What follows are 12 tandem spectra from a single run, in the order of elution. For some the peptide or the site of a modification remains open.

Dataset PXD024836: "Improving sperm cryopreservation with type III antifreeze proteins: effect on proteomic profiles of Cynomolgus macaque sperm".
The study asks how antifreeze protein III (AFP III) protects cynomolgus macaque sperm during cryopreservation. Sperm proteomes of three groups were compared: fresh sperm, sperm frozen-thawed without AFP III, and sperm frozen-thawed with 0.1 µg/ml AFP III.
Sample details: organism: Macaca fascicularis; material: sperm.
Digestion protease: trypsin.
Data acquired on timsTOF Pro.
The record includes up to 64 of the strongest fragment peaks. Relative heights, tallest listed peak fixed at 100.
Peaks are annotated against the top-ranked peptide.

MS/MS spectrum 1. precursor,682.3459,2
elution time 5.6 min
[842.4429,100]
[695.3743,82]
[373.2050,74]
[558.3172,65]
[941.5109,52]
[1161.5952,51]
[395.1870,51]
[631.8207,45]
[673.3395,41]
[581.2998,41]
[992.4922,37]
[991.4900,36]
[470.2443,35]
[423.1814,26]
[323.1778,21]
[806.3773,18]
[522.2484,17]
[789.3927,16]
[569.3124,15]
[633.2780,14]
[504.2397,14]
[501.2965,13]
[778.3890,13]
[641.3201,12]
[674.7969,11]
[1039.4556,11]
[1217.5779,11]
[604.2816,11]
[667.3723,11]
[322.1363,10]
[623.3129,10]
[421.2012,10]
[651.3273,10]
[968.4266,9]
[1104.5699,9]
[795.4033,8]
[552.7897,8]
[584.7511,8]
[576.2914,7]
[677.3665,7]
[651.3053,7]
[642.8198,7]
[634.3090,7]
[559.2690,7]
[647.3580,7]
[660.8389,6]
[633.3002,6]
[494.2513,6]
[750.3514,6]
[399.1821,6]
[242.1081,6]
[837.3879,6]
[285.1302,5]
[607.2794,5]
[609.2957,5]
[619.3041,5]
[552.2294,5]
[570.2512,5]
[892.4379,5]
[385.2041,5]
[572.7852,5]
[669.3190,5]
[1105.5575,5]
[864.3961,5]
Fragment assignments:
373.2050: y3 +PEK
501.2965: y4 +K
558.3172: y5 +G
695.3743: y6 +H
842.4429: y7 +F
941.5109: y8 +V
1104.5699: y9 +Y
552.7897: y9^2
1161.5952: y10 +G
581.2998: y10^2
631.8207: y11^2 +T
423.1814: b4
522.2484: b5 +V
669.3190: b6 +F
806.3773: b7 +H
991.4900: b9 +GK
1217.5779: b11 +PE
609.2957: b11^2
677.3665: y6-H2O
572.7852: y10-NH3^2
623.3129: y11-NH3^2
242.1081: b3-H2O
504.2397: b5-H2O
651.3053: b6-H2O
395.1870: a4
641.3201: a6
673.3395: parent-H2O^2
285.1302: internal-FH
322.1363: internal-TGY
323.1778: internal-HGK
421.2012: internal-TGYV
470.2443: internal-FHGK
992.4922: b9 M+1
Possible peptides:
  TTGYVFHGKPEK: firm
Molecular formula: C63H94N16O18
Backbone bonds with an ion: 10 of 11

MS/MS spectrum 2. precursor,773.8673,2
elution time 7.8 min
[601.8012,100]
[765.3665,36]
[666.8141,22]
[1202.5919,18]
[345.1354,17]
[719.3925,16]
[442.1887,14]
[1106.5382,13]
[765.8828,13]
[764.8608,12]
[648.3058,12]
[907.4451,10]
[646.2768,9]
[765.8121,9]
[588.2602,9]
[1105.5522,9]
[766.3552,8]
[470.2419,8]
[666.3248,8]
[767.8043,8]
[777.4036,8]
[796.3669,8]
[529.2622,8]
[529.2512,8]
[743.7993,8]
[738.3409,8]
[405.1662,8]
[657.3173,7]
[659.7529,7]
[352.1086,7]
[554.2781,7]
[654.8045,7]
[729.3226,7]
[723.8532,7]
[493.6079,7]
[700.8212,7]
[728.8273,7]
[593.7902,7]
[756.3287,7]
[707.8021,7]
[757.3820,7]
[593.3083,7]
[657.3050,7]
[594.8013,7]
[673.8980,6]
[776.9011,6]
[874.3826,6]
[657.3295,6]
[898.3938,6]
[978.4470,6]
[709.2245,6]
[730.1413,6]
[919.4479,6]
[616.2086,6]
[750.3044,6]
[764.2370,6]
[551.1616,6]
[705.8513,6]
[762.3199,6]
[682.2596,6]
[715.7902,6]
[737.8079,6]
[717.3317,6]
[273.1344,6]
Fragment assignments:
719.3925: y6
907.4451: y8 +GM
1105.5522: y10 +PT
1202.5919: y11 +P
601.8012: y11^2
666.3248: y12^2 +E
345.1354: b3 +TNE
442.1887: b4 +P
700.8212: b13^2
657.3295: y12-H2O^2
764.8608: parent-H2O^2
765.3665: parent-NH3^2
Possible peptides:
  TNEPPTGMHANLHK: good
Molecular formula: C65H103N21O21S
Backbone bonds with an ion: 6 of 13

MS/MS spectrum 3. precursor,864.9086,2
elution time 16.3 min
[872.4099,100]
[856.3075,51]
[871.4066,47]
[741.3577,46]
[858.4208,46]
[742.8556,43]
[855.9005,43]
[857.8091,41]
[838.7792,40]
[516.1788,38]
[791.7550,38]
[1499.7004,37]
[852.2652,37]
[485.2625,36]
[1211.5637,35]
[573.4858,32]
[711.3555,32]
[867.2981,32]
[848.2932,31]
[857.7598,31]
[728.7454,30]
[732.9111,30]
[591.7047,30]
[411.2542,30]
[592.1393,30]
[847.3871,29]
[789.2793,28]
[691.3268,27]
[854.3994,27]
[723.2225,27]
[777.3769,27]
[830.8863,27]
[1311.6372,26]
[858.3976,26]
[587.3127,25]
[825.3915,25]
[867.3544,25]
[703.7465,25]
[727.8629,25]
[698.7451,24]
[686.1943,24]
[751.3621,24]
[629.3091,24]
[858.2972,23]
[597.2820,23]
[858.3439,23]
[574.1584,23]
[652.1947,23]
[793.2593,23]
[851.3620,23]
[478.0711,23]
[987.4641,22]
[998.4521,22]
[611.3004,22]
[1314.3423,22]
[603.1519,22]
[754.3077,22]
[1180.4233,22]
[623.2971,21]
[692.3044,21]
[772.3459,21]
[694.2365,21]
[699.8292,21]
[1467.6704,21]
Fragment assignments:
858.4208: y8
987.4641: y9 +E
485.2625: b4
871.4066: b7 +EQE
1311.6372: b11
699.8292: b12^2 +S
1499.7004: b13 +T
597.2820: b5-NH3
854.3994: b7-NH3
691.3268: b12-NH3^2
741.3577: b13-H2O^2
855.9005: parent-H2O^2
629.3091: internal-PELTST
Possible peptides:
  QKVEEQEPELTSTPN: fair

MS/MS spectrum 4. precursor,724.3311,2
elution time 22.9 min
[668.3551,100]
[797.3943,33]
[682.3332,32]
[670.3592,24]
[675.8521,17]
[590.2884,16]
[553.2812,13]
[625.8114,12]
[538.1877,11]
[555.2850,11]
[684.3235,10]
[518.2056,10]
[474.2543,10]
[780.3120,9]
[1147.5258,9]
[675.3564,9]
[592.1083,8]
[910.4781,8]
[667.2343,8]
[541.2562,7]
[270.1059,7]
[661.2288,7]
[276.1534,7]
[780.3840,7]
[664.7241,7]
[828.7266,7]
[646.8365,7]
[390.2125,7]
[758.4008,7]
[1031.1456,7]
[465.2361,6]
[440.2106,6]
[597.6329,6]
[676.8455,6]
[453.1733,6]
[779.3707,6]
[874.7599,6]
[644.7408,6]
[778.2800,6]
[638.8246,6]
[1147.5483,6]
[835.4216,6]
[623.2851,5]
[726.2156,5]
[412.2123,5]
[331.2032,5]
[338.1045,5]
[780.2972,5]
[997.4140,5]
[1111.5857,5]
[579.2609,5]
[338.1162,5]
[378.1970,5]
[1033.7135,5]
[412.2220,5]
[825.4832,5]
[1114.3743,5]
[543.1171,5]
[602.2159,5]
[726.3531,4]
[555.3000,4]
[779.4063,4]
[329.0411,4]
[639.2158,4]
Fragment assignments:
276.1534: y2 +EK
474.2543: y4 +PT
668.3551: y6 +PP
797.3943: y7 +E
910.4781: y8 +I
338.1045: b3 +VAS[+79.9663]
538.1877: b5 +AE
780.3120: b7 +IE
780.3840: y7-NH3
590.2884: y11-H3PO4^2
625.8114: y12-H3PO4^2
440.2106: b5-H3PO4
682.3332: b7-H3PO4
675.3564: parent-H3PO4^2
Possible peptides:
  VAS[+79.9663]AEIEPPPTEK: good
Molecular formula: C60H99N14O25P
Backbone bonds with an ion: 6 of 12

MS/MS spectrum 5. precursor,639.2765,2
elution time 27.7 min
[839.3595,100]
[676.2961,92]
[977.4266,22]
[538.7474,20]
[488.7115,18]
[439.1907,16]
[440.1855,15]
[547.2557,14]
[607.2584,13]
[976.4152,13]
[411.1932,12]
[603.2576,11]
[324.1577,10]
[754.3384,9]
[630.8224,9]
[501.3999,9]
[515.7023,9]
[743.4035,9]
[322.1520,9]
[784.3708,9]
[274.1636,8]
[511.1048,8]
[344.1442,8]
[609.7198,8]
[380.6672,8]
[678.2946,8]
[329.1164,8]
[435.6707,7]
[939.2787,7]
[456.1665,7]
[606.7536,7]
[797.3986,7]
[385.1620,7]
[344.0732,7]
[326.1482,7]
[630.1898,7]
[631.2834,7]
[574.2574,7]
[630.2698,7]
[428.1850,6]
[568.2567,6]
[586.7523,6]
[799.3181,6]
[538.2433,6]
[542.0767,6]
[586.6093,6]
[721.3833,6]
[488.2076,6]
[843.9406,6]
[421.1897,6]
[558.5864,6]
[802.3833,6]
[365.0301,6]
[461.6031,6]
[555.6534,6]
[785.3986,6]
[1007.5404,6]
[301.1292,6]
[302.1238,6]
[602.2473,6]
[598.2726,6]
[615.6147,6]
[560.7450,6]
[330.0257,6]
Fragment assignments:
676.2961: y5
839.3595: y6 +Y
976.4152: y7 +H
488.7115: y7^2
538.2433: y8^2 +V
439.1907: b4
602.2473: b5 +Y
586.7523: y9-H2O^2
411.1932: a4
574.2574: a5
630.2698: parent-H2O^2
Possible peptides:
  SDVHYWEEGR: fair

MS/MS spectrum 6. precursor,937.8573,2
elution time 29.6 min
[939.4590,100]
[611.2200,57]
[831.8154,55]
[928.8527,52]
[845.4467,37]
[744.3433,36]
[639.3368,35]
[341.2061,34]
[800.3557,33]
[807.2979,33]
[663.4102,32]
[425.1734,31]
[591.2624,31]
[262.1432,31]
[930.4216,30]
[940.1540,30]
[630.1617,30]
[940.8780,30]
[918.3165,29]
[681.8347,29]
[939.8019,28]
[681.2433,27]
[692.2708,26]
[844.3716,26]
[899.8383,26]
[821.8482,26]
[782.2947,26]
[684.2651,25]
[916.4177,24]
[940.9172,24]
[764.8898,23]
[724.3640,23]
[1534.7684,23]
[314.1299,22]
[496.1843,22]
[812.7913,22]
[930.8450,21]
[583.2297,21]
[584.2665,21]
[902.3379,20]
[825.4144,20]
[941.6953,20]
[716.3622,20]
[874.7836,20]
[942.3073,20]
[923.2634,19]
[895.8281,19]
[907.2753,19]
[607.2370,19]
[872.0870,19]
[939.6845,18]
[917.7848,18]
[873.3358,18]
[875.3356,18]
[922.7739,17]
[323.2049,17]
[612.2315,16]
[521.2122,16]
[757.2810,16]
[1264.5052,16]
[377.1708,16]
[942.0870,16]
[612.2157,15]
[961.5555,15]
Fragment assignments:
377.1708: y3 +SDR
684.2651: y5 +FC[+57.0215]
1264.5052: y11
831.8154: y14^2 +TC[+57.0215]H
314.1299: b3 +PDT
611.2200: b5 +C[+57.0215]H
902.3379: b8 +SGF
692.2708: y12-H2O^2
928.8527: parent-H2O^2
Possible peptides:
  PDTC[+57.0215]HSGFTGMFC[+57.0215]SDR: tentative

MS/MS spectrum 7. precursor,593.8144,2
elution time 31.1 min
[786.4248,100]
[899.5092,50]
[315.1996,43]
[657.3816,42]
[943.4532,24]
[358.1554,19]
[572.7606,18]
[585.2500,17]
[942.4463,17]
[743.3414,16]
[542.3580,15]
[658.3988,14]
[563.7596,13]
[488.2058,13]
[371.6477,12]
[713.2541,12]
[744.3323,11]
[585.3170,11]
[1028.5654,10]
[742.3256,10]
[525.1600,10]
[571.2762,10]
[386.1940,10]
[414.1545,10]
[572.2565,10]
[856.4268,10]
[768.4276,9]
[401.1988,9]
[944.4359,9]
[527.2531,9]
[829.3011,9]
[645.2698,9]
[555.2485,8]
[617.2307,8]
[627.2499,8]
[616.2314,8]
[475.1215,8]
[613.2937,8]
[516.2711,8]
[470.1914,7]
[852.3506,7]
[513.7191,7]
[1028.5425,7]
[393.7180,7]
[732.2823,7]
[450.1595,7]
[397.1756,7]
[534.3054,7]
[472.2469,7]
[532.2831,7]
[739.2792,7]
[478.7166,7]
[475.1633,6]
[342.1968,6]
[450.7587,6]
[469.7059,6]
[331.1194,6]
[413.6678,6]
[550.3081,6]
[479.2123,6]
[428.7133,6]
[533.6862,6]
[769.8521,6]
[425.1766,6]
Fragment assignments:
315.1996: y3 +PAK
542.3580: y5 +VK
657.3816: y6 +D
786.4248: y7 +E
393.7180: y7^2
899.5092: y8 +I
1028.5654: y9 +E
550.3081: y10^2 +A
401.1988: b4
645.2698: b6 +ED
744.3323: b7 +V
768.4276: y7-H2O
627.2499: b6-H2O
358.1554: internal-IED
Possible peptides:
  SAEIEDVKPAK: firm
Molecular formula: C51H87N13O19
Backbone bonds with an ion: 8 of 10

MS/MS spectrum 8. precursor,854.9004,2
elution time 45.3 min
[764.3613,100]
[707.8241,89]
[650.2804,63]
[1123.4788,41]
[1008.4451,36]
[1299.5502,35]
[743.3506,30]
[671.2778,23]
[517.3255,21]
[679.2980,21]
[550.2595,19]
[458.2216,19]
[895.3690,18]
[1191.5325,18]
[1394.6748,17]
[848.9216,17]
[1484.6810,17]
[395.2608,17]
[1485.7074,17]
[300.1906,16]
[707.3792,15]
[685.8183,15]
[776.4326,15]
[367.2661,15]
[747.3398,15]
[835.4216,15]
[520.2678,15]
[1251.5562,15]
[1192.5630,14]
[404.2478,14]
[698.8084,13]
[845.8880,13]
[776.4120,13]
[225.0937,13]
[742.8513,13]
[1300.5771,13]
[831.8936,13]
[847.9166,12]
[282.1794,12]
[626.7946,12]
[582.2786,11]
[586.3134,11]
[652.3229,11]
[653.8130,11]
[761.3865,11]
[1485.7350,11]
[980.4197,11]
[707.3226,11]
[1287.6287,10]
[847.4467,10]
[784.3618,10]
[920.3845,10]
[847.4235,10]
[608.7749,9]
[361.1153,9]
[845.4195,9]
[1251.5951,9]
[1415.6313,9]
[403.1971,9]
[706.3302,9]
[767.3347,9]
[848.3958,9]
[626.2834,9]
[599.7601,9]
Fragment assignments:
458.2216: y3 +YLY
586.3134: y4 +K
1484.6810: y12
742.8513: y12^2
225.0937: b2 +SH
550.2595: b5 +PLD
679.2980: b6 +E
895.3690: b8 +SE
1008.4451: b9 +I
1123.4788: b10 +D
1251.5951: b11 +K
626.2834: b11^2
707.8241: b12^2 +Y
764.3613: b13^2 +L
685.8183: y11-NH3^2
698.8084: b12-H2O^2
845.8880: parent-H2O^2
520.2678: internal-IDKY
671.2778: internal-PLDESE
Possible peptides:
  SHPLDESEIDKYLY: firm
Molecular formula: C77H113N17O27
Backbone bonds with an ion: 9 of 13

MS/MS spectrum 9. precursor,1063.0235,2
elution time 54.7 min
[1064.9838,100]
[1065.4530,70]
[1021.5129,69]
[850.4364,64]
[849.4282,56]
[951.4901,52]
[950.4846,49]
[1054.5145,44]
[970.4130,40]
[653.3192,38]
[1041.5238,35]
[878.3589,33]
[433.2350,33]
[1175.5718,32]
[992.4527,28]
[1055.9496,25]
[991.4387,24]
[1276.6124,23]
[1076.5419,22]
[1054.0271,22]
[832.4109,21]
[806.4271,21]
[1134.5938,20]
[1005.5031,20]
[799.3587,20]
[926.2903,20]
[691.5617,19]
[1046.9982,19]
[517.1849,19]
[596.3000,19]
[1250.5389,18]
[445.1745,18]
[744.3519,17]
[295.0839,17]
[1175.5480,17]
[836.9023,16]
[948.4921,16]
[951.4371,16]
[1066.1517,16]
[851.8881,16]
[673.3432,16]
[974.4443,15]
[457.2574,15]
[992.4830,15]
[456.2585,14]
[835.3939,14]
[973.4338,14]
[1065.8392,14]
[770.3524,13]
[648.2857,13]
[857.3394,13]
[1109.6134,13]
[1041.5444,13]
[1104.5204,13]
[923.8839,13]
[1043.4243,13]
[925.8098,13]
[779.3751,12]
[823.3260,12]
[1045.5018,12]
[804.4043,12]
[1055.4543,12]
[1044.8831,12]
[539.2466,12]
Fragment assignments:
433.2350: y3 +DK[+43.0058]K
596.3000: y4 +Y
653.3192: y5 +G
849.4282: y7 +PV
950.4846: y8 +T
1021.5129: y9 +A
1134.5938: y10 +I
457.2574: b4
878.3589: b7 +C[+57.0215]C[+57.0215]T
991.4387: b8 +L
1104.5204: b9 +I
1175.5718: b10 +A
1276.6124: b11 +T
832.4109: y7-NH3
973.4338: b8-H2O
1076.5419: a9
1054.0271: parent-H2O^2
1054.5145: parent-NH3^2
951.4901: y8 M+1
974.4443: b8-H2O M+1
Possible peptides:
  TEIIC[+57.0215]C[+57.0215]TLIATPVGYDK[+43.0058]K: tentative
  TEIIC[+57.0215]C[+57.0215]TLIATPVGYDKK[+43.0058]: tentative
Too few site-determining ions to place the modification firmly.

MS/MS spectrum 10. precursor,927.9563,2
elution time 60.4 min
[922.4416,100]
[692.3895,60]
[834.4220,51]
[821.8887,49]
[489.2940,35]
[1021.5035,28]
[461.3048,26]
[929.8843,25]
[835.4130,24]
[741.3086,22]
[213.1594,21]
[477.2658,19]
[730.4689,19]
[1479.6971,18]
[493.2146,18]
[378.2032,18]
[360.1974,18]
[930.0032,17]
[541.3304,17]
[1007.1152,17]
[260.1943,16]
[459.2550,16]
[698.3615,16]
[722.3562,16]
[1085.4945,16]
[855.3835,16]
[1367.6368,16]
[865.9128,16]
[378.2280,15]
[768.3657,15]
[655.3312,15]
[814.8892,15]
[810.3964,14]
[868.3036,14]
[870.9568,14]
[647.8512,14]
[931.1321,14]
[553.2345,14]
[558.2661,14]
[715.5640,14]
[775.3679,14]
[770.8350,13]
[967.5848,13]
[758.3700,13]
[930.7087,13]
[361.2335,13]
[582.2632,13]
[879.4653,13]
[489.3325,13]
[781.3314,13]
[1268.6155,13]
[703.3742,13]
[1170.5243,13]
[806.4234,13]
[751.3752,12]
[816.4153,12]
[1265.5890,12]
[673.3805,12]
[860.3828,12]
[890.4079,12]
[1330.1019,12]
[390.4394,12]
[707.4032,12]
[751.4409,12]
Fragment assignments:
260.1943: y2 +IK
692.3895: y6
922.4416: y8 +N[+0.9840]D
1021.5035: y9 +V
1265.5890: y11 +DE
1479.6971: y13 +LT
821.8887: y14^2 +Y
213.1594: b2 +VL
489.2940: b4 +YL
834.4220: b7 +TDE
816.4153: b7-H2O
461.3048: a4
806.4234: a7
Possible peptides:
  VLYLTDEVN[+0.9840]DPSFTIK: tentative

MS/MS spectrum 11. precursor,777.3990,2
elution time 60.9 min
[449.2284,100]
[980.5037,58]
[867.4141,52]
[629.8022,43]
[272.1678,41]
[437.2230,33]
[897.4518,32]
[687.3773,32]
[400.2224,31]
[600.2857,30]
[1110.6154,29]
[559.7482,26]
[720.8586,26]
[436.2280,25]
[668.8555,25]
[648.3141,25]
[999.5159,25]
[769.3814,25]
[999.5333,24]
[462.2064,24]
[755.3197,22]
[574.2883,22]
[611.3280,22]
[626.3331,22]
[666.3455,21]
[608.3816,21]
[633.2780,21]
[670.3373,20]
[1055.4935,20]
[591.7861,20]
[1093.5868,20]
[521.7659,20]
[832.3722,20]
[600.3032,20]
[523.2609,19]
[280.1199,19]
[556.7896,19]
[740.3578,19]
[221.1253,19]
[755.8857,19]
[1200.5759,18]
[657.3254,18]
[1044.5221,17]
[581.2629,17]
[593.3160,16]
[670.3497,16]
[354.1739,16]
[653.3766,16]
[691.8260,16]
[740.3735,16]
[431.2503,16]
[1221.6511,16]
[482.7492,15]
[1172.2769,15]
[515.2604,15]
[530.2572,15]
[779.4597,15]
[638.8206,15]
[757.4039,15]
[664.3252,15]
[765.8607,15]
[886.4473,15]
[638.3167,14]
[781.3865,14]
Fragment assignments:
272.1678: y2 +PR
400.2224: y3 +Q
867.4141: y7
980.5037: y8 +L
1093.5868: y9 +L
1221.6511: y10 +Q
611.3280: y10^2
574.2883: b5
687.3773: b6 +L
666.3455: y11-H2O^2
740.3735: y12-NH3^2
670.3497: b6-NH3
Possible peptides:
  GFQQLLQELN[-17.0265]QPR: tentative
  GFQQLLQ[-17.0265]ELNQPR: speculative
  GFQQLLQELNQ[-17.0265]PR: speculative
Too few site-determining ions to place the modification firmly.

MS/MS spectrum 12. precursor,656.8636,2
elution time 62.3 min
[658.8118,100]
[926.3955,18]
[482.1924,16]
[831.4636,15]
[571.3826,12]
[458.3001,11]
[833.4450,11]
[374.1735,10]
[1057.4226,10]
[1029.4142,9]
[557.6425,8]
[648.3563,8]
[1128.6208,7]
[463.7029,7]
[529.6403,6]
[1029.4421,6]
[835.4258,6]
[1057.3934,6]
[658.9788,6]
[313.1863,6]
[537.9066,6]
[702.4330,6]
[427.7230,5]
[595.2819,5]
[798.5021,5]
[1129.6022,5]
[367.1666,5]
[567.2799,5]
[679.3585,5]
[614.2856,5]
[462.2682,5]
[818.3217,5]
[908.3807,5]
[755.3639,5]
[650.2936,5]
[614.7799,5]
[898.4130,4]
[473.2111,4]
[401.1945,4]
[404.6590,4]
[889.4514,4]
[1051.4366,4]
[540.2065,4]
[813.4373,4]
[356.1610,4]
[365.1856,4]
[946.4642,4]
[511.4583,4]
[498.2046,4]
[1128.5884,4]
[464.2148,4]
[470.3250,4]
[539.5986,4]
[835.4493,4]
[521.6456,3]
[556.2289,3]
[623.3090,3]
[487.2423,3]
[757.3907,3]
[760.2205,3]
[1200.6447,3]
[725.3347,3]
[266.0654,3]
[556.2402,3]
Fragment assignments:
458.3001: y4
571.3826: y5 +L
702.4330: y6 +M
831.4636: y7 +E
1128.5884: y10 +E[-18.0106]SV
813.4373: y7-H2O
365.1856: b4-H2O
648.3563: parent-NH3^2
Possible peptides:
  IAE[-18.0106]SVEMLILGR: speculative
  IAES[-18.0106]VEMLILGR: speculative
Too few site-determining ions to place the modification firmly.